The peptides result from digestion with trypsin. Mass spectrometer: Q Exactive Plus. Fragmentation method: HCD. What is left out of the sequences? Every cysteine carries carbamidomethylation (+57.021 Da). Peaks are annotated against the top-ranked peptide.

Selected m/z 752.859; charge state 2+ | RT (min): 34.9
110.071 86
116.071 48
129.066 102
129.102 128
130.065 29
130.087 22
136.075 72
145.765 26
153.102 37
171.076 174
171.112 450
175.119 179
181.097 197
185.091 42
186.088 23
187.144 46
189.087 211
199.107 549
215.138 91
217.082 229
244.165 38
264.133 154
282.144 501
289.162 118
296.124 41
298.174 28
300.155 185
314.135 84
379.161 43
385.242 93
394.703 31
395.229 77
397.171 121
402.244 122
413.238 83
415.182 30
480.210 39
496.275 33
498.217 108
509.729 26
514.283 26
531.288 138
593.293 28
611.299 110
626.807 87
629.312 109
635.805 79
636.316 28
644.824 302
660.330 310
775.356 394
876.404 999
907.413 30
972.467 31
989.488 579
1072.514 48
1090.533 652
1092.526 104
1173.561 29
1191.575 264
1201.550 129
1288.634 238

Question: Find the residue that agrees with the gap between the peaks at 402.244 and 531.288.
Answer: It works out to 129.044, which fits glutamate (E) (residue mass 129.043).

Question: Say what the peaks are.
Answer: 171.112 internal PT-CO, 175.119 y1, 181.097 internal PT-H2O, 187.144 internal TL-CO, 189.087 a2, 199.107 internal PT, 215.138 internal TL, 217.082 b2, 282.144 internal PTT-H2O, 289.162 y2, 296.124 b3-H2O, 300.155 internal PTT, 314.135 b3, 397.171 b4-H2O, 402.244 y3, 413.238 internal PTTL, 415.182 b4, 498.217 b5-H2O, 514.283 internal PTTLT, 531.288 y4, 611.299 b6-H2O, 629.312 b6, 644.824 y11++, 660.330 y5, 775.356 y6, 876.404 y7, 972.467 y8-NH3, 989.488 y8, 1090.533 y9, 1191.575 y10, 1288.634 y11

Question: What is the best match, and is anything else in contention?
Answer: TDPTTLTDEEINR - 99%

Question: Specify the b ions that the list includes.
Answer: b2, b3, b4 and b6.